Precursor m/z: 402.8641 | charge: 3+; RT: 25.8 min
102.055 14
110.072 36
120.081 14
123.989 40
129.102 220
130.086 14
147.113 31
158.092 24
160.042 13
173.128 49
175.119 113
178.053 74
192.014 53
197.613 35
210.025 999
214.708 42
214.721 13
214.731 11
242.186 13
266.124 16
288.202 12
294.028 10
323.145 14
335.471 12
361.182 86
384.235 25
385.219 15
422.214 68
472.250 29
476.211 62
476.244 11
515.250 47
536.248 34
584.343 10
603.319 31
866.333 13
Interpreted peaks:
- y1+, 175.119
- y3+, 361.182
- y4+, 476.211
- y1-NH3+, 158.092
- immonium E, 102.055
- y7+, 866.333
- b2+, 242.186
- b5+, 584.343
Ranked matches: {"LKVNEM[Oxidation]DGER": "90%"}
Modified residues: oxidation on M6
Elemental formula: C48H83N15O19S
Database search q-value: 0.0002
From protein: Liprin-beta-1 (Ppfibp1, Q8C8U0)
Location: 212-221
Protein's organism: Mus musculus

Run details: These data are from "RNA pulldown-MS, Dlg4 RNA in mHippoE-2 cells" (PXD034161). Organism(s): Mus musculus. Conditions of this sample: strain: mHippoE-2; material: hippocampal cell line lysate; extract: RNA pulldown, streptavidin-agarose, biotin elution. The digestion used trypsin. Instrument: Q Exactive HF.